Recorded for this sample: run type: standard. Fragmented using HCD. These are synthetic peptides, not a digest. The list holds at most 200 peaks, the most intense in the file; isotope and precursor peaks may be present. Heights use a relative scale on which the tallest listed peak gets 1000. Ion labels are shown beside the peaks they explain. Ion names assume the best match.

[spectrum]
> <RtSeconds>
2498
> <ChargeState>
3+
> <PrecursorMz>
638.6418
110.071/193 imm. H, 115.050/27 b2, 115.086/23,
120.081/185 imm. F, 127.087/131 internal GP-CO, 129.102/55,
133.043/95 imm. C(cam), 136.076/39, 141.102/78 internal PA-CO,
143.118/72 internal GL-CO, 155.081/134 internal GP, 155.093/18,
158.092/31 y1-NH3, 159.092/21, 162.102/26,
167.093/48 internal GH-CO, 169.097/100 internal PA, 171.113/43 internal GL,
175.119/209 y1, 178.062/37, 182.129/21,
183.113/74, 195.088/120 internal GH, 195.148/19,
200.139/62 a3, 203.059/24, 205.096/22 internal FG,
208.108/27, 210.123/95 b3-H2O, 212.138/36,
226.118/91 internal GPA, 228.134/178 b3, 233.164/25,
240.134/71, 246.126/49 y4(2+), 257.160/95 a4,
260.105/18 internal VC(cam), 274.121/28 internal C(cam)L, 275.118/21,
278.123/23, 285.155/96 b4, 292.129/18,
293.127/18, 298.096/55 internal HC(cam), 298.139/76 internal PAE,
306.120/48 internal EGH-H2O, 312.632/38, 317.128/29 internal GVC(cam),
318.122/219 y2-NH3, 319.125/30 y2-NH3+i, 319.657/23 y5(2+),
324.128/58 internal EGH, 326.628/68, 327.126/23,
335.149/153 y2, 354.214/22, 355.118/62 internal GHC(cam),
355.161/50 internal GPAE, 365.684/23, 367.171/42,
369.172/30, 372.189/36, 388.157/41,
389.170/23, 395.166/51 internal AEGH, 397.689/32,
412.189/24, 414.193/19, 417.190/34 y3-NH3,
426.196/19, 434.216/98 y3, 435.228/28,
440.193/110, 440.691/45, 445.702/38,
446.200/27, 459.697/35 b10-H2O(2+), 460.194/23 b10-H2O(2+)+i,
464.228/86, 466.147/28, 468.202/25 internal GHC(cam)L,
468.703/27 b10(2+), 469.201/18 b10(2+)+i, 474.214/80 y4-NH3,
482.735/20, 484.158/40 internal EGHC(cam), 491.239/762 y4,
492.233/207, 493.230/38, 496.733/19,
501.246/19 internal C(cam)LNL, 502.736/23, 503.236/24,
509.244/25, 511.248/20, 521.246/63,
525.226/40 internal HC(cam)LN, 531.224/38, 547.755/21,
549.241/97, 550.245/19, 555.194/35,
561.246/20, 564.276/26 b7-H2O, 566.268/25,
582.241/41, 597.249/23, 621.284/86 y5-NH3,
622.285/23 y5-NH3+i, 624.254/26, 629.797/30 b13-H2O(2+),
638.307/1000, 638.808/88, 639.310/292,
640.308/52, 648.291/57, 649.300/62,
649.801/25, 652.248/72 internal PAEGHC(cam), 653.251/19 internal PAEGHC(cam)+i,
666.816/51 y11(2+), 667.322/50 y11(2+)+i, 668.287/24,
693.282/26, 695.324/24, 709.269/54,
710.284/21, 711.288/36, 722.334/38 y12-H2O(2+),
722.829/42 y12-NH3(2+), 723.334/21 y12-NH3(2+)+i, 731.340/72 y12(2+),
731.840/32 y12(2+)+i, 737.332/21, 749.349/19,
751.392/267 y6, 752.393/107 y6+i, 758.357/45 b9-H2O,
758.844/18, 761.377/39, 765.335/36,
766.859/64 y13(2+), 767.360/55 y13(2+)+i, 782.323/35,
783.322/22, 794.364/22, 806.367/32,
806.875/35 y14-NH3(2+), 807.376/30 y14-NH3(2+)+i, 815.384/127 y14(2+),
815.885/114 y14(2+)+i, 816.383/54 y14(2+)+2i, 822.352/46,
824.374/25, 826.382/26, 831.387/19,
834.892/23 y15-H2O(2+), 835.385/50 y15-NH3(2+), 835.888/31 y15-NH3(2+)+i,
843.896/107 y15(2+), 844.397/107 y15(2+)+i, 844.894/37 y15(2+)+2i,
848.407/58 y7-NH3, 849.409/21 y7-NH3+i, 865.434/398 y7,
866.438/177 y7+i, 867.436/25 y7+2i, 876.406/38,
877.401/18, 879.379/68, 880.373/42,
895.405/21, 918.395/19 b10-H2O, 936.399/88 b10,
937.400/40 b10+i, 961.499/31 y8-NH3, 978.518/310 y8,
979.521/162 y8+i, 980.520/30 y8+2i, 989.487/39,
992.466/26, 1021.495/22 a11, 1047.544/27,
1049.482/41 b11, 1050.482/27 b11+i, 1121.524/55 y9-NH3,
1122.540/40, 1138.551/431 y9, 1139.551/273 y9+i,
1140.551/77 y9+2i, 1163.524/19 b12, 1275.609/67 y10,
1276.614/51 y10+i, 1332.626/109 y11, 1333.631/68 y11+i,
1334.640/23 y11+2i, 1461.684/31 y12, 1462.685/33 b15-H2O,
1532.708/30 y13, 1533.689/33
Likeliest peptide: GGLGPAEGHC(cam)LNLFGVC(cam)R [99%]
Modified residues: carbamidomethylation on C10 and carbamidomethylation on C17 | Elemental formula: C81H128N26O24S2 | Monoisotopic mass: 1912.9036 Da | Error: -0.0 ppm | Cleavages seen: 16 of 17 | Neutral mass: 1912.904 Da